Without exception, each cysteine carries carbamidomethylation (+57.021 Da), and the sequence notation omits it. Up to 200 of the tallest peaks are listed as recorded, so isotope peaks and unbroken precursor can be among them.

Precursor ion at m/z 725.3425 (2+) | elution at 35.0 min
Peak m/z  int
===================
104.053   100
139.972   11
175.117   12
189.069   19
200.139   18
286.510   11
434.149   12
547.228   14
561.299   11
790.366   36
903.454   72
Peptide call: MGMNIINDDITGR, probability 0.99
Modified residues: none | Elemental formula: C58H100N18O21S2 | Mass error: -3.3 ppm | Matched intensity: 87% | Cleavages seen: 6 of 12 | Neutral mass: 1448.670 Da | Order taken from the database: M1-G2, M3-N4, N7-D8, D9-G12
Marked peaks:
m/z 104.05: imm(M)
m/z 175.12: y1
m/z 189.07: b2
m/z 434.15: b4
m/z 547.23: b5
m/z 561.30: y5
m/z 790.37: y7
m/z 903.45: y8

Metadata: Enzyme used for proteolysis: trypsin. The spectra were recorded on Q Exactive.